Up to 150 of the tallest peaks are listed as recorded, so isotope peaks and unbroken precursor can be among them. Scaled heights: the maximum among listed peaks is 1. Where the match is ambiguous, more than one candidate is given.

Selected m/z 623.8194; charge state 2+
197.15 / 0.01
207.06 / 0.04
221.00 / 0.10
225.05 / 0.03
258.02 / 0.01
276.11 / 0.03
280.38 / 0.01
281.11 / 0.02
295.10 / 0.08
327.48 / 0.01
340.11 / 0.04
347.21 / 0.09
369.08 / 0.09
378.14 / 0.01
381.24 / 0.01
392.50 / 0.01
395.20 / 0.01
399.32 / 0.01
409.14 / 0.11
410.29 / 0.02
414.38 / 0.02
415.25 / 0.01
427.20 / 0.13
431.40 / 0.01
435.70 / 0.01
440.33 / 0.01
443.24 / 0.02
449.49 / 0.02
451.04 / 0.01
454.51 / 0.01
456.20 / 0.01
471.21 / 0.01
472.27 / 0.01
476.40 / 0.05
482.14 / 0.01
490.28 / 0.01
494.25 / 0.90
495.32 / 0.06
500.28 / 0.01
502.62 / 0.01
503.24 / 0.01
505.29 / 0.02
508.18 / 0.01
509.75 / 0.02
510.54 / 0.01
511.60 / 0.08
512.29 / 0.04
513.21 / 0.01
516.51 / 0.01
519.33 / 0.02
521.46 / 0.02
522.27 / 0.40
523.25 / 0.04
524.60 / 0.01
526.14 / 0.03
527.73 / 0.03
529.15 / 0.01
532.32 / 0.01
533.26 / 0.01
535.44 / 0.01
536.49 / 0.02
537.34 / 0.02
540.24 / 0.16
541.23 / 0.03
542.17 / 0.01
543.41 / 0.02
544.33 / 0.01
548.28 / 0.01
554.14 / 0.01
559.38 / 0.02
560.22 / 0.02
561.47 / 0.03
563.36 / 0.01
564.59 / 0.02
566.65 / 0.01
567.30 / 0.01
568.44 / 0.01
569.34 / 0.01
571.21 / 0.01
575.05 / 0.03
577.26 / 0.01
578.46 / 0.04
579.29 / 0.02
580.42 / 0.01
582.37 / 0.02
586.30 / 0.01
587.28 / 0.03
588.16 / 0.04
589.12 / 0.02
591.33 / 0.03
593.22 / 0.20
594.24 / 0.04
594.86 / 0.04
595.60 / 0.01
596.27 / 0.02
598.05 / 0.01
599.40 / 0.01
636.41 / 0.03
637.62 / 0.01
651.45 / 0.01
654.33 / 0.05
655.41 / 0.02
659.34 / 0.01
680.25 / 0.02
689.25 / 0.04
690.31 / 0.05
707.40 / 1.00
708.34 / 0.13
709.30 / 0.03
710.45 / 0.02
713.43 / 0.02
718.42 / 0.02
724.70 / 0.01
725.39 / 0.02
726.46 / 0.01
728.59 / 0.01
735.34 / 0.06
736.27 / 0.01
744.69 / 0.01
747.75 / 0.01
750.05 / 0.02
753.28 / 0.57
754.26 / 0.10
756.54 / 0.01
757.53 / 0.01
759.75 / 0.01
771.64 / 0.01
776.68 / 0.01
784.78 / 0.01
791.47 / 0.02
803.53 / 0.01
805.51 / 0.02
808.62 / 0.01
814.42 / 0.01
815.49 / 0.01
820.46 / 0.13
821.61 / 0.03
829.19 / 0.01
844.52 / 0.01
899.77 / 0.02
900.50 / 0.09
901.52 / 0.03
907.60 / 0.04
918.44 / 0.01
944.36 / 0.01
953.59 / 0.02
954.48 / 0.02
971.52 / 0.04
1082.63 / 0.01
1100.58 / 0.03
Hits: {"(pyro)-QLDSINVFAEK": 0.99}
Modifications: cyclisation to pyroglutamate on the N-terminus | Molecular formula: C56H87N13O19 | Order not shown by the fragments: Q1-L2
Annotation: y6 = 707.40 | y4 = 494.25 | b7 = 753.28 | b5-H2O = 522.27 | y5 = 593.22 | b5 = 540.24 | b4 = 427.20 | y7 = 820.46 | y6 isotope = 708.34 | b4-H2O = 409.14 | b7 isotope = 754.26 | b8 = 900.50 | y3 = 347.21 | y9^2+ = 511.60 | y4 isotope = 495.32 | b7-H2O = 735.34 | y6-NH3 = 690.31 | b6 = 654.33 | b2-H2O = 207.06 | b3 = 340.11 | y5 isotope = 594.24 | b9 = 971.52 | y8 = 907.60 | y2 = 276.11 | b10 = 1100.58 | b8 isotope = 901.52 | b5 isotope = 541.23 | b6-H2O = 636.41 | y7 isotope = 821.61 | b2 = 225.05 | b4-H2O isotope = 410.29 | b6 isotope = 655.41 | b7-H2O isotope = 736.27

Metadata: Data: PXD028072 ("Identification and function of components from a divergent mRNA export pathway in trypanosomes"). Source organism: Trypanosoma cruzi Dm28c. Recorded for this sample: strain: Dm28c; genotype: wild type. The digesting enzyme was trypsin. Analysis was carried out on LTQ Orbitrap XL ETD. Fragment m/z values are accurate only to about 0.5.